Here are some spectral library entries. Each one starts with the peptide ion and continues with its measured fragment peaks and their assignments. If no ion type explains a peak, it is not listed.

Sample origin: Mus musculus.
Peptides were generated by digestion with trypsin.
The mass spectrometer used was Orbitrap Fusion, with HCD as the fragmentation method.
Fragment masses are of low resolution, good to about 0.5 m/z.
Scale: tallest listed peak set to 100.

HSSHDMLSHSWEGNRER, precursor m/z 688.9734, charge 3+
1032.51:29 <b9>
1014.45:2 <b9-18>
964.53:39 <y16^2>
920.98:43 <y15^2>
877.45:22 <y14^2>
808.82:16 <y13^2>
751.50:16 <y12^2>
683.11:100 <precursor-18^3>
676.90:20 <y11-18^2>
507.87:8 <b9-18^2>
316.14:6 <y5^2>
225.11:27 <b2>
175.13:12 <y1>
Chance of being right: 99%

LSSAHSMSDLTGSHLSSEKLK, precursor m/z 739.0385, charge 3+
1275.60:4 <b13 13C>
1274.55:9 <b13>
1187.51:7 <b12>
1186.53:11 <y11>
1112.49:3 <b11-18>
1035.38:33 <b20^2>
1029.47:13 <b10>
1026.11:11 <b20-18^2>
1008.09:15 <y19^2>
978.52:24 <b19^2>
929.03:39 <y17^2>
920.05:9 <y17-18^2>
916.38:16 <b9>
914.38:15 <b18^2>
860.53:52 <y16^2>
851.39:11 <y16-18^2>
816.99:14 <y15^2>
804.41:22 <y7>
733.28:100 <precursor-18^3>
706.37:18 <b14^2>
691.34:27 <y6>
672.41:24 <y19^3>
650.42:21 <y12^2>
619.68:26 <y17^3>
594.04:9 <y11^2 or b12^2>
583.36:10 <b6>
543.36:10 <y10^2>
501.35:6 <y14^3>
496.22:17 <b5>
471.32:20 <y8^2 or b14^3>
468.17:14 <a5>
458.93:4 <b9^2>
388.26:8 <y3>
359.17:3 <b4>
341.14:7 <b4-18>
270.18:13 <b3-18>
260.12:19 <y2>
201.06:7 <b2>
147.06:28 <y1>
129.16:33 <y1-18>
Chance of being right: 99%